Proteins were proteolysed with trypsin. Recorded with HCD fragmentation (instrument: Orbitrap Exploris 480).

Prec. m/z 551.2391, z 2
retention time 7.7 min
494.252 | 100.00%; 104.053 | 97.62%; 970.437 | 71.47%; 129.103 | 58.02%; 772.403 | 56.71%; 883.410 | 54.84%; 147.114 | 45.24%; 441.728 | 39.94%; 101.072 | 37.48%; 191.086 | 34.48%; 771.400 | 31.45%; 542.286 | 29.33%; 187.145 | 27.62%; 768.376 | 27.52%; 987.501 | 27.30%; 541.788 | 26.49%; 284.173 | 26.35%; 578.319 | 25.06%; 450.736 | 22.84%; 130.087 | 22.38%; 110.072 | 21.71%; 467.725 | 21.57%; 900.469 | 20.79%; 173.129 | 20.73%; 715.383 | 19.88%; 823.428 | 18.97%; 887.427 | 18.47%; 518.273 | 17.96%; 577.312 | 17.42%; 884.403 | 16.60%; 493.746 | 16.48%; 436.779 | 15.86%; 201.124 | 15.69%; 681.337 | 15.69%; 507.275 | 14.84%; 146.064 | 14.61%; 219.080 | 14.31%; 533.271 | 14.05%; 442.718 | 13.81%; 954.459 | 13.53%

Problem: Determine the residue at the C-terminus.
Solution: Lysine [K].

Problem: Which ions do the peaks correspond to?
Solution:
m/z 147.114: y1
m/z 284.173: y2
m/z 518.273: y4
m/z 681.337: y5
m/z 768.376: y6
m/z 883.410: y7
m/z 970.437: y8
m/z 219.080: b2
m/z 129.103: y1-H2O
m/z 130.087: y1-NH3
m/z 191.086: a2
m/z 104.053: immonium M
m/z 110.072: immonium H

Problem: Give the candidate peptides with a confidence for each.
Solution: MSDSYYAHK [high, 99%]